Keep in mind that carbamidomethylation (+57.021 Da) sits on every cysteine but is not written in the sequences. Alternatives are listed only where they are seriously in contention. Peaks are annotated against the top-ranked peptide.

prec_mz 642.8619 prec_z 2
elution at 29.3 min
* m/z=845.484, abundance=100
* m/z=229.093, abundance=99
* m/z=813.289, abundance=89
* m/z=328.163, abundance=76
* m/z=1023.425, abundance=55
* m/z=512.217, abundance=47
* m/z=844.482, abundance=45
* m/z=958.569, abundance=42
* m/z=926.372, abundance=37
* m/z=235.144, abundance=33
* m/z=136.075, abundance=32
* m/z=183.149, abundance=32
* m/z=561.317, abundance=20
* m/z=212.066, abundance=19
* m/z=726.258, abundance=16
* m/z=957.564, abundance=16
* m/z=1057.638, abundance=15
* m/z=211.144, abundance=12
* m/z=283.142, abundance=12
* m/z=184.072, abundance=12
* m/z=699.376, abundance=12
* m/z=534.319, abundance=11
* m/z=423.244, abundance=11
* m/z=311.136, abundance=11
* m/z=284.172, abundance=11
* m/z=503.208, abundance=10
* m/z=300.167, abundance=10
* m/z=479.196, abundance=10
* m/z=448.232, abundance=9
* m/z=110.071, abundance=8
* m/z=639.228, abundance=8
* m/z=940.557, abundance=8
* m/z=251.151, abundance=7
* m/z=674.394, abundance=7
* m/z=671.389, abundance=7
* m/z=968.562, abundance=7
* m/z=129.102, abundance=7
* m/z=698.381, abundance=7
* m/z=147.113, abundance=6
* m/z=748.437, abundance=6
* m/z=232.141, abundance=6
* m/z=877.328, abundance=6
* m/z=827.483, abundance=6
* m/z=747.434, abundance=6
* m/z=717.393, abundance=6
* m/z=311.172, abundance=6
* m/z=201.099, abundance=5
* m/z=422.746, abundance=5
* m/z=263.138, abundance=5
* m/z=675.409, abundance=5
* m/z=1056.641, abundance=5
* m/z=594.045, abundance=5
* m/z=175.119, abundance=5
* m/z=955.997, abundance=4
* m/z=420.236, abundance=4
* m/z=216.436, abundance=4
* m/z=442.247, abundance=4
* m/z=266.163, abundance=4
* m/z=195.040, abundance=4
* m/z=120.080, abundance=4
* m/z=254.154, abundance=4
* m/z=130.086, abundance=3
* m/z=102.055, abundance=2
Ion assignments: {"y1": 147.113, "y2": 284.172, "y4": 534.319, "y6": 747.434, "y7": 844.482, "y7^2": 422.746, "y8": 957.564, "y9": 1056.641, "b2": 229.093, "b3": 328.163, "y1-18": 129.102, "y1-17": 130.086, "y2-18": 266.163, "b2-17": 212.066, "b3-17": 311.136, "a2": 201.099, "a3": 300.167, "PNV internal": 311.172, "PNVH internal": 448.232, "PNVHL internal": 561.317, "Imm-H": 110.071}
What it could be: {"NNVLPNVHLHK": "99%"}
Mods: none; Calculated mass: 1283.7099 Da; Precursor mass error: -0.5 ppm; Matched intensity: 35%; Bond coverage: 7 of 10; Source protein: 60S ribosomal protein L13 (RPL13, A0A125YII1); Position in protein: 148-158; Taxon: Toxoplasma gondii; Neutral mass: 1283.709 Da; Order taken from the database: N6-V7, H8-L9

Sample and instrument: The sample was taken from Toxoplasma gondii ME49. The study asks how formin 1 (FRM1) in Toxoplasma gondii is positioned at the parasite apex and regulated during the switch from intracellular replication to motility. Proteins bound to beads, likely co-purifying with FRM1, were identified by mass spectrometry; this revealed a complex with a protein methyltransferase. Conditions of this sample: strain: ME49; extract: in-gel tryptic digest. The protease used was trypsin. The mass spectrometer used for acquisition was Orbitrap Eclipse.